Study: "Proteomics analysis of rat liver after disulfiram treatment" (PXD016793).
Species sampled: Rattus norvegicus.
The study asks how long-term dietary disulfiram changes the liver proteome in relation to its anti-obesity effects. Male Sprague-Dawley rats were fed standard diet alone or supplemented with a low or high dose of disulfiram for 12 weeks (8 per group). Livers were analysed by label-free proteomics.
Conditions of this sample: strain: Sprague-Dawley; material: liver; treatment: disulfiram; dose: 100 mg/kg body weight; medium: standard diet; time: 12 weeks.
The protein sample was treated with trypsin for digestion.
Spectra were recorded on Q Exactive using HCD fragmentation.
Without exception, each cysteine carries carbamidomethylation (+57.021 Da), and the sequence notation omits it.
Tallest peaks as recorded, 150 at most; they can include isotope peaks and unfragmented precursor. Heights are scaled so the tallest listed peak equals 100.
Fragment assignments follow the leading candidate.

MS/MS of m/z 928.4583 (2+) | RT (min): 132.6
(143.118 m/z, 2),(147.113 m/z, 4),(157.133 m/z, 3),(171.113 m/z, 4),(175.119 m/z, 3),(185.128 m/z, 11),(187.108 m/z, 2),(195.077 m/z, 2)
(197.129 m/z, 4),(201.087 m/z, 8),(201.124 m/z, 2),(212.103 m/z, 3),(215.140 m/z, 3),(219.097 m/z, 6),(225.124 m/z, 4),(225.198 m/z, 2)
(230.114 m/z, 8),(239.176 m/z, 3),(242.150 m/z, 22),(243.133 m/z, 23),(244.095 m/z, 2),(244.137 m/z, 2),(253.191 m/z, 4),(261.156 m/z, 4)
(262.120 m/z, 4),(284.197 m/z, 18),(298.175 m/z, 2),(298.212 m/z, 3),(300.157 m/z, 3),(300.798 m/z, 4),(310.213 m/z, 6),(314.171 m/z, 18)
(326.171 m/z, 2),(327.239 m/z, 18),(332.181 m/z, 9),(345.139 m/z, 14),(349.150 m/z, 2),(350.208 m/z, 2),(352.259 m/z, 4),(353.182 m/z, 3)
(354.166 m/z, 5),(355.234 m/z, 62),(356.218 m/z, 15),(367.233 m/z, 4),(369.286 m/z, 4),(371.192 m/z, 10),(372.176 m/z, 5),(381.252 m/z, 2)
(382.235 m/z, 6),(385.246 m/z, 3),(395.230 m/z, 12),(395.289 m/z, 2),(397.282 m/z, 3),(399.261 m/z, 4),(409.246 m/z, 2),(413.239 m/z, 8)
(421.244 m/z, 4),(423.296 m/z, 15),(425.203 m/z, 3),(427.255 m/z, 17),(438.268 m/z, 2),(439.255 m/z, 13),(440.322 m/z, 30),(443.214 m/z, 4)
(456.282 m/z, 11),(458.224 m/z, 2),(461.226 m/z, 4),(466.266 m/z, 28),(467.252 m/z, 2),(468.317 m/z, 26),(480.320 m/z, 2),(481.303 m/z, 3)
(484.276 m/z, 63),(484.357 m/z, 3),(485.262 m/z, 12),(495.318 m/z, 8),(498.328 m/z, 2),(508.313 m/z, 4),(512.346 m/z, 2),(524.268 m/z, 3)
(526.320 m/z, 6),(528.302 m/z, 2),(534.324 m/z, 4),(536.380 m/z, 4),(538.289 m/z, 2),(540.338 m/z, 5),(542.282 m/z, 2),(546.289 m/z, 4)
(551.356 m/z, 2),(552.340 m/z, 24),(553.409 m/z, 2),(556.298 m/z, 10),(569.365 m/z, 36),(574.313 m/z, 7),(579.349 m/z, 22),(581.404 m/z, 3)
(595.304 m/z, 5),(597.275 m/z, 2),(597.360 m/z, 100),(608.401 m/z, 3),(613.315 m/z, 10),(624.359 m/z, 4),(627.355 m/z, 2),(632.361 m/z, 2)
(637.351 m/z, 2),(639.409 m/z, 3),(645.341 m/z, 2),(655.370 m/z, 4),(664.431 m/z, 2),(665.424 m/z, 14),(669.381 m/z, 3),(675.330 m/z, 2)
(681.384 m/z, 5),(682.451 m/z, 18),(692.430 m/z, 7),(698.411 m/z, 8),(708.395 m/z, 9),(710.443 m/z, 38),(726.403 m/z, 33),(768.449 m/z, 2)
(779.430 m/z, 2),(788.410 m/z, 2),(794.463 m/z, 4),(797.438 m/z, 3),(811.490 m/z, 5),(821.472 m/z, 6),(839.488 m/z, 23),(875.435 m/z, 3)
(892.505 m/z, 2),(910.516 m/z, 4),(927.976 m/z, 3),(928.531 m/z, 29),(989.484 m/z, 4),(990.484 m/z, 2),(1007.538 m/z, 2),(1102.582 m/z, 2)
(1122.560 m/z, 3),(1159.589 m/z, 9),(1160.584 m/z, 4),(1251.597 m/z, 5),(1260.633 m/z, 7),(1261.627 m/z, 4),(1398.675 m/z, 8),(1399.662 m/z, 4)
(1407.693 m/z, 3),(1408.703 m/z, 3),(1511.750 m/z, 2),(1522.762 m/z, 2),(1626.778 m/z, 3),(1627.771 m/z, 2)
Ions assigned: 147.113 -> y1 | 212.103 -> b2-H2O | 230.114 -> b2 | 345.139 -> b3 | 458.224 -> b4 | 632.361 -> y6 | 779.430 -> y7 | 892.505 -> y8 | 1007.538 -> y9 | 1122.560 -> y10 | 1251.597 -> y11 | 1398.675 -> y12 | 1511.750 -> y13 | 1626.778 -> y14 | 1627.771 -> y14+i
Candidate peptides:
* TQDIFEDDIFATEAIK (fairly confident)
Modifications: none | Formula: C83H126N18O30 | Mass error: +7.2 ppm | Explained intensity: 5% | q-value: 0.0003 | Precursor neutral mass: 1854.902 Da